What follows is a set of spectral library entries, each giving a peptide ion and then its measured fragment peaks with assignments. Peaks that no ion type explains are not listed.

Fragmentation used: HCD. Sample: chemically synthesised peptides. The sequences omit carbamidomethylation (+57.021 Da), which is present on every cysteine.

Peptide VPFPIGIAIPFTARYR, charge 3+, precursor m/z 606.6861
120.081 : 328 <imm(F)>
136.076 : 21 <imm(Y)>
143.118 : 42 <int IG-CO>
157.133 : 34 <int IA-CO>
169.134 : 348 <a2+>
171.113 : 56 <int IG>
175.119 : 105 <y1+>
183.149 : 565 <int PI-CO>
185.128 : 22 <int IA>
197.128 : 428 <b2+>
211.144 : 152 <int PI>
217.133 : 624 <int PF-CO>
242.150 : 225 <int GIA>
245.128 : 275 <int PF>
268.165 : 309 <int PIG>
284.196 : 34 <int IGI>
326.186 : 39 <b3-H2O+>
338.182 : 43 <y2+>
342.181 : 30 <int PFP>
344.195 : 62 <b3+>
355.234 : 104 <int IGIA>
358.213 : 16 <int FPI>
381.249 : 127 <int PIGI>
415.233 : 39 <int FPIG>
441.249 : 16 <b4+>
447.236 : 36 <y7-NH3++>
452.286 : 249 <int PIGIA>
455.748 : 267 <y7++>
492.290 : 47 <y13+++>
512.290 : 100 <y8++>
547.809 : 180 <y9++>
573.312 : 27 <int PFTAR>
604.350 : 78 <y10++>
611.354 : 19 <b6+>
624.352 : 15 <y11-NH3++>
632.861 : 911 <y11++>
649.340 : 41 <y5-NH3+>
666.368 : 24 <y5+>
689.404 : 398 <y12++>
728.927 : 41 <y13-H2O++>
729.422 : 45 <y13-NH3++>
736.380 : 19 <int PFTARY>
737.930 : 999 <y13++>
796.413 : 29 <y6-NH3+>
802.454 : 16 <y14-H2O++>
802.956 : 25 <y14-NH3++>
811.464 : 224 <y14++>
813.434 : 34 <y6+>
859.988 : 40 <y15++>
860.492 : 55 <y15++ M+1>
893.463 : 371 <y7-NH3+>
910.490 : 548 <y7+>
1006.552 : 44 <y8-NH3+>
1023.575 : 73 <y8+>
1077.588 : 83 <y9-NH3+>
1094.611 : 97 <y9+>
1207.691 : 15 <y10+>
1247.683 : 53 <y11-NH3+>
1264.715 : 87 <y11+>
How sure: firm, 99%